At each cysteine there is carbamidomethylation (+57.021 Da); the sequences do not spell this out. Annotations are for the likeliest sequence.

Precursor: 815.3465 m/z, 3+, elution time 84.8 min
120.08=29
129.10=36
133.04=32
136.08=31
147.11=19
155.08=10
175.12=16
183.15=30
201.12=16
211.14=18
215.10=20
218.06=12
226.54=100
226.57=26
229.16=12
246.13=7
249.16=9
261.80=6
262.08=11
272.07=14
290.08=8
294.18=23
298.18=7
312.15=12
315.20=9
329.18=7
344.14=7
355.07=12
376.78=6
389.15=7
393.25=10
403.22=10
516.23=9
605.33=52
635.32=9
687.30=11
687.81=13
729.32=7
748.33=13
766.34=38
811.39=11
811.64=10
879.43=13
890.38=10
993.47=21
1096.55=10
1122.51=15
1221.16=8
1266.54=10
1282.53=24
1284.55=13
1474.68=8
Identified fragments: y1 = 147.11 | y2 = 294.18 | y3 = 393.25 | y5 = 605.33 | y8 = 993.47 | y9 = 1122.51 | y10 = 1282.53 | b2 = 215.10 | b3 = 344.14 | b5 = 516.23 | y1-18 = 129.10 | y4-17^2 = 246.13 | y6-17 = 748.33 | int PDV = 312.15 | int VCE = 389.15 | imm. F = 120.08 | imm. C(cam) = 133.04
Ranked matches:
1. VDEATCIGCGVCEN(deam)LCPDVFK - tentative

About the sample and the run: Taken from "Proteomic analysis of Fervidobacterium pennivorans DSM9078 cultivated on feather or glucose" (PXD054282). Sample source (organism): Fervidobacterium pennivorans DSM 9078. Conditions of this sample: strain: DSM 9078; genome: CP003260. Protease used: trypsin. Acquisition was done on Orbitrap Exploris 480.